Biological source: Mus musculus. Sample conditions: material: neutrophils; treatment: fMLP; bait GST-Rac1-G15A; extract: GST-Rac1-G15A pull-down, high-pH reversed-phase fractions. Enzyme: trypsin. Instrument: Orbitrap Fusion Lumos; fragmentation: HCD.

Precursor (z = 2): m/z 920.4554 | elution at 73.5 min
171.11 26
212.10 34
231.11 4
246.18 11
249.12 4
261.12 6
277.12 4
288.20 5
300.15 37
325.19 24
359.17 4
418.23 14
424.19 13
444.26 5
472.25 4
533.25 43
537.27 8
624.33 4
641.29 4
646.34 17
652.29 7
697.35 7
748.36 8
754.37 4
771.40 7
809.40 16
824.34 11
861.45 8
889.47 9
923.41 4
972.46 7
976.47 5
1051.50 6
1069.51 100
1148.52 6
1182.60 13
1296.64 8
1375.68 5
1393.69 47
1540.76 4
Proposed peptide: GLEFPNLPYYIDGDVK
Est. probability: 99%
Mods: none
Theoretical neutral mass: 1838.9091 Da
Matched intensity: 89%
Bonds covered: 12 of 15
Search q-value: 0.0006
Protein match: Glutathione S-transferase class-mu 26 kDa isozyme (P08515)
Organism: Schistosoma japonicum
Termini: one end was not made by the enzyme
Interpreted peaks: y2 at 246.18, y4 at 418.23, y5 at 533.25, y6 at 646.34, y7 at 809.40, y8 at 972.46, y9 at 1069.51, y10 at 1182.60, y11 at 1296.64, y12 at 1393.69, y12^2 at 697.35, y13 at 1540.76, b2 at 171.11, b3 at 300.15, b7 at 771.40, y9-H2O at 1051.50, y12-H2O at 1375.68, b6-NH3 at 641.29, b7-NH3 at 754.37, int PN at 212.10, int EF-CO at 249.12, int PY at 261.12, int EF at 277.12, int PNL at 325.19, int FPN at 359.17, int PYY at 424.19, int FPNL at 472.25, int LPYY at 537.27, int PYYID at 652.29, int PNLPYY at 748.36